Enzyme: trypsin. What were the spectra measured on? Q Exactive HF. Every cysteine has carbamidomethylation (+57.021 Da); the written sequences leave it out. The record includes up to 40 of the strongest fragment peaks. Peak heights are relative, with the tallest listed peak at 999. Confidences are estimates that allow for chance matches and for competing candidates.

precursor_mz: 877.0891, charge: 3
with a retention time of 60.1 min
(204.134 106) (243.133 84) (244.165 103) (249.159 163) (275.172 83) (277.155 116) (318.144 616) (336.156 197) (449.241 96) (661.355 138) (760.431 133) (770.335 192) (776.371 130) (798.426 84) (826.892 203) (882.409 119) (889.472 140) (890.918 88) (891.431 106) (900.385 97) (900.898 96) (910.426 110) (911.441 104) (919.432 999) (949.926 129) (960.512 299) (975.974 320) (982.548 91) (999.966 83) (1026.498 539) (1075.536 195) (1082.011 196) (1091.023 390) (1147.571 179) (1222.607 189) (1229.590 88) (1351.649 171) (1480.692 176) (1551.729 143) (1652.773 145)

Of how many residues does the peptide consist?
Length: 24 residues.

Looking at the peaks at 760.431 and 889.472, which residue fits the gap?
The gap is 129.041, which matches glutamate (E), residue mass 129.043.

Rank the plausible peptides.
ATYLETLGQTAEEFDAEVRETAGK
Confidence: high, 99%

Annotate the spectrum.
919.43: y17^2
318.14: b3-H2O
1026.50: y19^2
1091.02: y20^2
975.97: y18^2
960.51: y9
826.89: y15^2
336.16: b3
1082.01: y20-H2O^2
1075.54: y10
1222.61: y11
1147.57: y21^2
1480.69: y13
1351.65: y12
249.16: int(YL-CO)
1652.77: y15
1551.73: y14
889.47: y8
760.43: y7
776.37: y14^2
882.41: y16-NH3^2
277.16: int(YL)
910.43: y17-H2O^2
204.13: y2
449.24: b4
890.92: y16^2
243.13: int(LE)
275.17: y3

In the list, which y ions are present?
y2, y3, y7, y8, y9, y10, y11, y12, y13, y14, y15, y16, y17, y18, y19, y20 and y21.

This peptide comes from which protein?
Trigger factor (tig, Q0RPH4), residues 326 to 349.